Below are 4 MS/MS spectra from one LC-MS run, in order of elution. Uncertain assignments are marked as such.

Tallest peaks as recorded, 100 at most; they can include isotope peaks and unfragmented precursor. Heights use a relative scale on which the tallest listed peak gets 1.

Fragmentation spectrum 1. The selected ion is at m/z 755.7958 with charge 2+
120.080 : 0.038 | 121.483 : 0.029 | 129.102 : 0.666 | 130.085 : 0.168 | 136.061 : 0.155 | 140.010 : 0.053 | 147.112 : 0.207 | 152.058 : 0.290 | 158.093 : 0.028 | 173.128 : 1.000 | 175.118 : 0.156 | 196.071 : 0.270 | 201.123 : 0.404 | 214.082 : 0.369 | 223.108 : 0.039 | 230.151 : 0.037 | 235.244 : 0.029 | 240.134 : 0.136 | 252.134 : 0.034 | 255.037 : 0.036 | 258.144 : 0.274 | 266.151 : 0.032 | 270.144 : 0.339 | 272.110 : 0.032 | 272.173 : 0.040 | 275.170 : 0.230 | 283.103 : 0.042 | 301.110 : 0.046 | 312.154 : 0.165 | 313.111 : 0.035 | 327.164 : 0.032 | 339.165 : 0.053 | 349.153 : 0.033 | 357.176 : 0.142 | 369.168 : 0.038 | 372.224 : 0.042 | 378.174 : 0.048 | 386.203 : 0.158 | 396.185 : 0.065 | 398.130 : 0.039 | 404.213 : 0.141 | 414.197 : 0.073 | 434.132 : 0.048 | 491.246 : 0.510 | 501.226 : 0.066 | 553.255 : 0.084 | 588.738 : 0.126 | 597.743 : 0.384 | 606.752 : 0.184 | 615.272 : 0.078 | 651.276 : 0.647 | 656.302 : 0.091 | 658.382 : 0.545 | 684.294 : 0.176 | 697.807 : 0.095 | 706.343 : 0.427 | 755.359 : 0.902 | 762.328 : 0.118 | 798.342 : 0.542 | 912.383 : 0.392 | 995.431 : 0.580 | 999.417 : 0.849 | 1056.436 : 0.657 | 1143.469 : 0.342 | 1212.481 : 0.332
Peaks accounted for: y1 at 147.112; y2 at 275.170; y3 at 404.213; y4 at 491.246; y5 at 651.276; y6 at 798.342; y7 at 912.383; y8 at 999.417; y9 at 1056.436; y10 at 1143.469; b2 at 201.123; y1-H2O at 129.102; y1-NH3 at 130.085; y2-NH3 at 258.144; y3-H2O at 386.203; y11-H3PO4 at 1212.481; y11-H3PO4²⁺ at 606.752; b3-H3PO4 at 270.144; b4-H3PO4 at 357.176; b5-H3PO4 at 414.197; b6-H3PO4 at 501.226; b7-H3PO4 at 615.272; a2 at 173.128; S[Phospho]S internal at 255.037; imm(F) at 120.080
Peptide matches:
1. SLS[Phospho]SGSNFC[Carbamidomethyl]SEQK (0.99)
Precursor mass error: -2.4 ppm
Species: Homo sapiens

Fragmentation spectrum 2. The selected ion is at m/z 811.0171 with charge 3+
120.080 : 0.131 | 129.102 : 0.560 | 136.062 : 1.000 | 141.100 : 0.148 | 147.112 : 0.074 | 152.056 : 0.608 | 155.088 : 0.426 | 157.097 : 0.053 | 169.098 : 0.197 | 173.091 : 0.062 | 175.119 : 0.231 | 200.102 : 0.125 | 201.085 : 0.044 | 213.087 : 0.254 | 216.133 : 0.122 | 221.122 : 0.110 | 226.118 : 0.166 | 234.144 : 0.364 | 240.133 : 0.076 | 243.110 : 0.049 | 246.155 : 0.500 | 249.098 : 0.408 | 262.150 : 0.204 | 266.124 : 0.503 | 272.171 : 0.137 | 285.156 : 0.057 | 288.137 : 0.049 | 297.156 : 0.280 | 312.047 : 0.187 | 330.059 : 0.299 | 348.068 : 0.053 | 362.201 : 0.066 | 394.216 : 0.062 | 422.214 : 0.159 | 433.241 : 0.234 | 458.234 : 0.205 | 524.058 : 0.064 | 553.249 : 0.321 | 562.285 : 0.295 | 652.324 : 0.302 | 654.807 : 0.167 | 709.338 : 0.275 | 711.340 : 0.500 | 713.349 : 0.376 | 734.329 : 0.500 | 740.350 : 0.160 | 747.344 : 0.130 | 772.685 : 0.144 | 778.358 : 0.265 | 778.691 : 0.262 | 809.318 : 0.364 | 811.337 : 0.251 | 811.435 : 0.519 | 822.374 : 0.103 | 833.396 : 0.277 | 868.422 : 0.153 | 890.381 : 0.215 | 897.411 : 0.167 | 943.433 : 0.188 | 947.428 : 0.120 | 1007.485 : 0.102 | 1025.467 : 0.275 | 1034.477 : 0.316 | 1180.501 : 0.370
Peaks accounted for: y1 at 147.112; y2 at 234.144; y3 at 362.201; y4 at 433.241; y5 at 562.285; y7 at 734.329; y8 at 833.396; y16²⁺ at 890.381; b2 at 266.124; b4 at 422.214; b5 at 553.249; b6 at 652.324; b7 at 709.338; b9 at 897.411; b10 at 1025.467; y1-H2O at 129.102; y2-H2O at 216.133; y3-NH3²⁺ at 173.091; y11-H3PO4 at 1180.501; y12-H3PO4²⁺ at 654.807; y14-H3PO4²⁺ at 747.344; y20-H3PO4²⁺ at 1034.477; b2-NH3 at 249.098; b8-H2O at 822.374; a4 at 394.216; prec-H3PO4³⁺ at 778.358; GV internal at 157.097; AQ internal at 200.102; EA internal at 201.085; QGV internal at 285.156; GVM internal at 288.137; prec-H3PO4³⁺ iso1 at 778.691
Peptide matches:
1. HQGVMVGMGQKDS[Phospho]YVGDEAQSK (0.99)
Precursor mass error: -2.1 ppm

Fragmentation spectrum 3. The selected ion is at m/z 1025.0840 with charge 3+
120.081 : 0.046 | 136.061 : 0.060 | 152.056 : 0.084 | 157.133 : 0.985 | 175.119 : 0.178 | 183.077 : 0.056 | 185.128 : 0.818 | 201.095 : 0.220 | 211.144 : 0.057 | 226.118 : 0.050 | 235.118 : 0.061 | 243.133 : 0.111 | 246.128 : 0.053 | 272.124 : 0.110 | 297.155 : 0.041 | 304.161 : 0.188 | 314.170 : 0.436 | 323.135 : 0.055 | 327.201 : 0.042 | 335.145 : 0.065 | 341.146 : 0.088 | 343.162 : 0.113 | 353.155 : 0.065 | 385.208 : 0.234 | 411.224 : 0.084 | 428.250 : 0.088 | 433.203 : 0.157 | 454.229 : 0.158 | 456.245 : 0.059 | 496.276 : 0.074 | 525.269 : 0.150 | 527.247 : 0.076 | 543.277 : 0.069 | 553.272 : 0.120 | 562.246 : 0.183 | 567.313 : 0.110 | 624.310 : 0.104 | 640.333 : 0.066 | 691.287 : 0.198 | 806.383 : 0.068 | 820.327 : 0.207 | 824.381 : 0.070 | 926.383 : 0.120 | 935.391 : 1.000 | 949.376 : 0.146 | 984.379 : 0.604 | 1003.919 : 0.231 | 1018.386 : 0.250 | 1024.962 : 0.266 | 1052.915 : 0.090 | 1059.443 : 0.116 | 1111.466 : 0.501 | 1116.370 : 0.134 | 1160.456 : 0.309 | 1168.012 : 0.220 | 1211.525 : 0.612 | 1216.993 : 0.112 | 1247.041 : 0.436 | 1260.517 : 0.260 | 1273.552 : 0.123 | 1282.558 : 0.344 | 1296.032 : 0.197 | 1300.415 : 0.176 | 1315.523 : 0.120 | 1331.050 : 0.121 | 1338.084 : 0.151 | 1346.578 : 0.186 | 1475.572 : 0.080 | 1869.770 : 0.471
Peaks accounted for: y1 at 175.119; y2 at 304.161; y3 at 433.203; y4 at 562.246; y5 at 691.287; y6 at 820.327; y7 at 949.376; y8 at 1116.370; b2 at 185.128; b3 at 314.170; b4 at 385.208; b5 at 456.245; b6 at 543.277; y8-H3PO4 at 1018.386; y10-H3PO4 at 1300.415; y16-H3PO4²⁺ at 984.379; y17-H3PO4²⁺ at 1052.915; y19-H3PO4²⁺ at 1160.456; y20-H3PO4²⁺ at 1216.993; y21-H3PO4²⁺ at 1260.517; y22-H3PO4²⁺ at 1296.032; b6-H2O at 525.269; a2 at 157.133; a5 at 428.250; HP internal at 235.118; LE internal at 243.133; EAA internal at 272.124; SQH-H2O internal at 335.145; SQH internal at 353.155
Peptide matches:
1. ALEAASLSQHPPSLC[Carbamidomethyl]IS[Phospho]DS[Phospho]EEEEEER (0.98)
Precursor mass error: -0.2 ppm
Species: Homo sapiens

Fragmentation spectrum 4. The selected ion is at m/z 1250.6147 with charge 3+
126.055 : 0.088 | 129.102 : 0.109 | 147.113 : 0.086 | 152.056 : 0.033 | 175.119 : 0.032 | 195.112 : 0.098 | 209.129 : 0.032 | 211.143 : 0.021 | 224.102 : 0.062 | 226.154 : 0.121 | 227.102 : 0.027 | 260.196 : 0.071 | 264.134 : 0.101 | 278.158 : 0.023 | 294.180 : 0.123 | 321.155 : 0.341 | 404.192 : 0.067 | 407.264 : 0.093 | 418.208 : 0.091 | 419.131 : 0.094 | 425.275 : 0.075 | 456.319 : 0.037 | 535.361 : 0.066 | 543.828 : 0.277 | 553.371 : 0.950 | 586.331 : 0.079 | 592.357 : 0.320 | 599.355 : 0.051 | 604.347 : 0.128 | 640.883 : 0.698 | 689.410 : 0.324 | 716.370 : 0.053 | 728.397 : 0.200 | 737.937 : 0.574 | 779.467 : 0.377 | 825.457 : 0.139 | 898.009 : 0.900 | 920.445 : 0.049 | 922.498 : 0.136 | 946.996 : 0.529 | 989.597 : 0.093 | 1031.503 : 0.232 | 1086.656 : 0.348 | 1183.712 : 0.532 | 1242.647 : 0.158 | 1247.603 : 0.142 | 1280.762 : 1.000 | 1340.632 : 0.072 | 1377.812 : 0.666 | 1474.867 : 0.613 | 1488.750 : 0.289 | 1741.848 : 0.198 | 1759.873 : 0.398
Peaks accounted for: y1 at 147.113; y2 at 260.196; y4 at 456.319; y5 at 553.371; y7 at 779.467; y9 at 989.597; y10 at 1086.656; y10²⁺ at 543.828; y11 at 1183.712; y11²⁺ at 592.357; y12 at 1280.762; y12²⁺ at 640.883; y13 at 1377.812; y13²⁺ at 689.410; y14 at 1474.867; y14²⁺ at 737.937; y18²⁺ at 946.996; b2 at 226.154; b5 at 604.347; b11 at 1247.603; b14 at 1488.750; y1-H2O at 129.102; y18-H3PO4²⁺ at 898.009; b2-NH3 at 209.129; b5-H2O at 586.331; b17-H3PO4 at 1759.873; PP internal at 195.112; PL internal at 211.143; PE internal at 227.102; PPV internal at 294.180; PPVL internal at 407.264; PPGS[Phospho] internal at 419.131; PPPPPL internal at 599.355
Peptide matches:
1. KPSKYPLC[Carbamidomethyl]SADAAVS[Phospho]TTPPGS[Phospho]PPPPPPLPEPPVLK (0.45)
2. KPSKYPLC[Carbamidomethyl]SADAAVSTT[Phospho]PPGS[Phospho]PPPPPPLPEPPVLK (0.30)
3. KPSKYPLC[Carbamidomethyl]SADAAVST[Phospho]TPPGS[Phospho]PPPPPPLPEPPVLK (0.15)
These differ only in where the modification sits.
Species: Homo sapiens

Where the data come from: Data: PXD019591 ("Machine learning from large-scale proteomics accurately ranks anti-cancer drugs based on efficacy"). The sample analysed here came from Homo sapiens. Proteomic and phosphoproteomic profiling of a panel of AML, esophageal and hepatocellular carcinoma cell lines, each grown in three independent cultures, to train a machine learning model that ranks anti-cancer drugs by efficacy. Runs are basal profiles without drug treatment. Recorded for this sample: material: cancer cell line. The sample was digested using trypsin. Mass spectrometer: Q Exactive Plus.